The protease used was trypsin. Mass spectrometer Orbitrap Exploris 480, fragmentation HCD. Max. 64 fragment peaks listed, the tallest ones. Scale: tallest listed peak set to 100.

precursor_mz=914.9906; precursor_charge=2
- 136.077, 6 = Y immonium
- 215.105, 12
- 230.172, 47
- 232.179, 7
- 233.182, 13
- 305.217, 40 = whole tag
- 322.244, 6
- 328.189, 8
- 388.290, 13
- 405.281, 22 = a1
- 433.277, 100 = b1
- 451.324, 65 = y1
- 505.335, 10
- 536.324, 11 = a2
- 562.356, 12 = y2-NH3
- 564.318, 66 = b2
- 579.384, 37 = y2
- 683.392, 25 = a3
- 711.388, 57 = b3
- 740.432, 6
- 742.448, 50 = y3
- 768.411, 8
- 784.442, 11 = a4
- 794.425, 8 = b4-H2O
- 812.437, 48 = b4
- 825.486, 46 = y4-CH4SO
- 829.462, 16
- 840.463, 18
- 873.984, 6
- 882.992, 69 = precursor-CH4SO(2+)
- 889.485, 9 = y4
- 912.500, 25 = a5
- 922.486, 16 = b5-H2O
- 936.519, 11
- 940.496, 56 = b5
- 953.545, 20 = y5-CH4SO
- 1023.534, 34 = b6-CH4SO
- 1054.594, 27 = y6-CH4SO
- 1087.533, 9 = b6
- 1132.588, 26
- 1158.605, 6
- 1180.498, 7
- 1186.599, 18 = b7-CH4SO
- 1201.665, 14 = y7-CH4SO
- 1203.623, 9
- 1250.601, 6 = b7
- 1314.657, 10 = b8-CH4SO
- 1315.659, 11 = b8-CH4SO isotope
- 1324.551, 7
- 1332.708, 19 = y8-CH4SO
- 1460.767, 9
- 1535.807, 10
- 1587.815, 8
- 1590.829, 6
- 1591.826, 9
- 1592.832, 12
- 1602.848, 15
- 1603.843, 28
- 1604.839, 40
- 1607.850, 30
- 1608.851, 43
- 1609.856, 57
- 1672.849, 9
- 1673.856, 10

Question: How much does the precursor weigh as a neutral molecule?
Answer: First m/z − 1.00728, then × 2: 1827.967 Da.

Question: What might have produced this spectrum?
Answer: {"[+304.2071]-QMFTQM[+15.9949]YQK[+304.2071]": 0.99}